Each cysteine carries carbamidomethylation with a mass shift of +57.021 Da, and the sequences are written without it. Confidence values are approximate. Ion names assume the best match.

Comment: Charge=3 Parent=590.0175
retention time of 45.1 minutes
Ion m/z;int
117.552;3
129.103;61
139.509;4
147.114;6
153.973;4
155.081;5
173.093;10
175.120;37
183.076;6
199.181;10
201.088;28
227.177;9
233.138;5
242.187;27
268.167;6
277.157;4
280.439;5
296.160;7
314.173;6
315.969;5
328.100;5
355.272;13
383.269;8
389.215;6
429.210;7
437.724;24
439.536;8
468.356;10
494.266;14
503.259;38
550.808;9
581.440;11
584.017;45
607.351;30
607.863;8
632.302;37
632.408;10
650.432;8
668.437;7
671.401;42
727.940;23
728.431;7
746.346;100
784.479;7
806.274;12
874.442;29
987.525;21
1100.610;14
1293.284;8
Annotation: 175.12 y1 +R, 389.22 y3 +VD, 503.26 y4 +N, 632.30 y5 +E, 746.35 y6 +N, 874.44 y7 +K, 437.72 y7^2+, 987.53 y8 +L, 494.27 y8^2+, 1100.61 y9 +I, 550.81 y9^2+, 607.35 y10^2+ +L, 671.40 y11^2+ +K, 727.94 y12^2+ +L, 784.48 y13^2+ +I, 201.09 b2 +EA, 314.17 b3 +I, 668.44 b6 +LKL, 429.21 y7-NH3^2+, 183.08 b2-H2O, 296.16 b3-H2O, 650.43 b6-H2O, 173.09 a2, 584.02 parent-H2O^3+, 199.18 int. IL-CO, 227.18 int. IL, 242.19 int. LK, 355.27 int. ILK, 468.36 int. ILKL
Match: EAILKLILKNENVDR (99%)
Modified residues: none; Elemental formula: C78H138N22O24; Precursor mass error: +3.0 ppm; Matched intensity: 77%; Backbone bonds with an ion: 12 of 14; Protein match: Outer mitochondrial transmembrane helix translocase (ATAD1, Q8NBU5); Residues: 266-280; Protein's organism: Homo sapiens

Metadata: The sample analysed here came from Homo sapiens. Enzymatic digestion was performed using trypsin. Precursors were fragmented using HCD.